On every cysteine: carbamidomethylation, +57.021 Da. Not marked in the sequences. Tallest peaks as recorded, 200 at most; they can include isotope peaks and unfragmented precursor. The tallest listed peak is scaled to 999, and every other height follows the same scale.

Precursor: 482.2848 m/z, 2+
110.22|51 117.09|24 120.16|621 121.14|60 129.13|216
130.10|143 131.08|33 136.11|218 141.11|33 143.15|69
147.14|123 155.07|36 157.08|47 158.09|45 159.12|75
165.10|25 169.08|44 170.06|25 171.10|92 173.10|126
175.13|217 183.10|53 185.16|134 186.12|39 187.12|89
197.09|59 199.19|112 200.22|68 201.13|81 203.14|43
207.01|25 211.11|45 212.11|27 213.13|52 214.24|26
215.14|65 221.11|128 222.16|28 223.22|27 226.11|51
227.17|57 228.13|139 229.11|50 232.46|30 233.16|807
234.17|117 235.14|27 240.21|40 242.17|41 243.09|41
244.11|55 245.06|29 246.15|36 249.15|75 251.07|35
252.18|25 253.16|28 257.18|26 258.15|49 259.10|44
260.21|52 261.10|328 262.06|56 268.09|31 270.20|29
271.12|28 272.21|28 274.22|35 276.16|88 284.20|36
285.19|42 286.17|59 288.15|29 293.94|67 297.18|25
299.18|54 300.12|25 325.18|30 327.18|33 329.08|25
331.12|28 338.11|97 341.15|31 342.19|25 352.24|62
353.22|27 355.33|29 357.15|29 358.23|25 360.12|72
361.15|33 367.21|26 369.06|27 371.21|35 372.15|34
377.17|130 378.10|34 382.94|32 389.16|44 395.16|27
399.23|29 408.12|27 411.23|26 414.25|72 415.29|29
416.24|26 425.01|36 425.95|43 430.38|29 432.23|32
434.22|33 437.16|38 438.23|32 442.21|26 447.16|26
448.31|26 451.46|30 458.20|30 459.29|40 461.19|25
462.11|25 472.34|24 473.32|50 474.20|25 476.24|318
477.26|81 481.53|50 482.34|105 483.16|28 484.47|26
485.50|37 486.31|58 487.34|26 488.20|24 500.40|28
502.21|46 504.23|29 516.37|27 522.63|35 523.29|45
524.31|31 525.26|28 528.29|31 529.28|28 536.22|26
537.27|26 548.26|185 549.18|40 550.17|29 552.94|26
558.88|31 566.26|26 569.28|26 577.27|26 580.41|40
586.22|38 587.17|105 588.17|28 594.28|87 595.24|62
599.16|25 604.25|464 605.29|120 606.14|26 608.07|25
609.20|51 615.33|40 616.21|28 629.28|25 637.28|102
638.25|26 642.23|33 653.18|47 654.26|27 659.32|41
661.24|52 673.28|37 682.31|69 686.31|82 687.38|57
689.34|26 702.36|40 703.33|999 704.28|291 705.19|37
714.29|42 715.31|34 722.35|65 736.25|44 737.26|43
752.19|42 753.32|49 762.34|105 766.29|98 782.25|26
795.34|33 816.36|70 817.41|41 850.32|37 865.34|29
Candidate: FIVQVTTR
Estimated confidence: 0.99
Modifications: none
Elemental formula: C44H74N12O12
Monoisotopic mass: 962.5549 Da
Error: +0.1 ppm
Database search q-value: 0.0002
Order not shown by the fragments: F1-I2
Peak labels:
- 175.13: y1+
- 276.16: y2+
- 377.17: y3+
- 476.24: y4+
- 604.25: y5+
- 703.33: y6+
- 261.10: b2+
- 686.31: y6-NH3+
- 233.16: a2+
- 587.17: b5+ or y5-NH3+
- 378.10: y3+ M+1
- 477.26: y4+ M+1
- 605.29: y5+ M+1
- 704.28: y6+ M+1

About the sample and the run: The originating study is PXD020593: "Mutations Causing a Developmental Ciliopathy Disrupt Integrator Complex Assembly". Species in the dataset: Drosophila melanogaster and Homo sapiens. Enzymatic digestion was performed using trypsin. The measurements were made on Orbitrap Fusion. MS2 resolution: low (0.5 m/z tolerance).